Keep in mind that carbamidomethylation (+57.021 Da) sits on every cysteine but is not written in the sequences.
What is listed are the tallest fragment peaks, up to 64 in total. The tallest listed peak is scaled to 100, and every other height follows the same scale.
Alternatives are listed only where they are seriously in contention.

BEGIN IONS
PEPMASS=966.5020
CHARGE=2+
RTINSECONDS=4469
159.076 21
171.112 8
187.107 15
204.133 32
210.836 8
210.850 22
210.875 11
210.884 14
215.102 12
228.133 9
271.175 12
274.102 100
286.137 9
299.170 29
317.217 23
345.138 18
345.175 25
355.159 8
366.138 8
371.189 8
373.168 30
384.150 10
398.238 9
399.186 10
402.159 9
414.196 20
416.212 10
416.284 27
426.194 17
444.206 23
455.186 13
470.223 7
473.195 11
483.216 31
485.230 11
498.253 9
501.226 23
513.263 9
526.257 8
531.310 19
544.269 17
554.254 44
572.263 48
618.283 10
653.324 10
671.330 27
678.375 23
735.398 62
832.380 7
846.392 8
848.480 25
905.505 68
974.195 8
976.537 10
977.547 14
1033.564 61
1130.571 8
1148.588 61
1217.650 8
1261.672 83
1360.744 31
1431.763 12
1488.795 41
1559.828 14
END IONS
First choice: no peptide assigned
Measured neutral mass: 1930.989 Da

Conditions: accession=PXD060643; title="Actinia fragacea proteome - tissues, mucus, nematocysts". Taxonomy: Actinia fragacea. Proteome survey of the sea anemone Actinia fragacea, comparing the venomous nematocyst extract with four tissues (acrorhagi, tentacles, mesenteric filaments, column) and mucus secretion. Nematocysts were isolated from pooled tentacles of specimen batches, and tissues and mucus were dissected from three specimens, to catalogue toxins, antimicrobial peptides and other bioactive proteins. The sample was digested using trypsin. Note that the data were acquired on Q Exactive HF with HCD fragmentation.